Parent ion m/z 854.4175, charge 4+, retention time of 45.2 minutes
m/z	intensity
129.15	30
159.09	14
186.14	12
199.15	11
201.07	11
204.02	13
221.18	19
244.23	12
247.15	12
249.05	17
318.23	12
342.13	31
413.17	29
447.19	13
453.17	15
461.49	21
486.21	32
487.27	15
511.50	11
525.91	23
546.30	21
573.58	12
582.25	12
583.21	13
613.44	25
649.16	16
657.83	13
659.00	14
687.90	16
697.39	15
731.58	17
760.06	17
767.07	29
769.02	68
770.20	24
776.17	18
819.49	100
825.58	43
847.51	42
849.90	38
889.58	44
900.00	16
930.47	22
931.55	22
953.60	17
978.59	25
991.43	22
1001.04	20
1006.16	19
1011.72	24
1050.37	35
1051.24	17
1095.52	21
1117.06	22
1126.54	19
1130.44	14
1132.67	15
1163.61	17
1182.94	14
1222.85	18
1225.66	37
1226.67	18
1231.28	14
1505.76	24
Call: ESVHMTVHELGSDNLQPEDAPAQDVTKPLEK
Est. probability: 0.90
Competing matches: none close
Modifications: none; Elemental formula: C145H232N40O53S; Calculated monoisotopic mass: 3413.6409 Da; Mass error: -0.0 ppm; Explained intensity: 45%; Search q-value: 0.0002; Protein match: A-kinase anchor protein 9 (Akap9, Q70FJ1); Residues: 2408-2438; Species: Mus musculus; Precursor neutral mass: 3413.641 Da; Order not fixed by the main ion series: E1-H4, M5-H8, G11-N14, P17-A20, P21-K27, P28-K31
Peak identities: 819.49 y15^2 | 769.02 b14^2 | 889.58 b16^2 | 825.58 b15^2 | 849.90 p-18^4 | 1225.66 y11 | 1050.37 b9 | 486.21 y4 | 129.15 y1-18 | 613.44 y11^2 | 525.91 b9^2 | 461.49 b8^2 | 1095.52 b20^2 | 1126.54 y21^2 | 1226.67 y11 13C | 1051.24 b9 13C | 1163.61 b10 | 453.17 b4 | 1182.94 y22^2 | 582.25 b10^2 | 199.15 b2-18

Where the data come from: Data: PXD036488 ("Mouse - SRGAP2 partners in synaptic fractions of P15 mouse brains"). Sample: Mus musculus. The enzyme used for digestion was trypsin. Spectra from Orbitrap Fusion, fragmentation method HCD. Expect fragment mass errors of up to 0.5 m/z.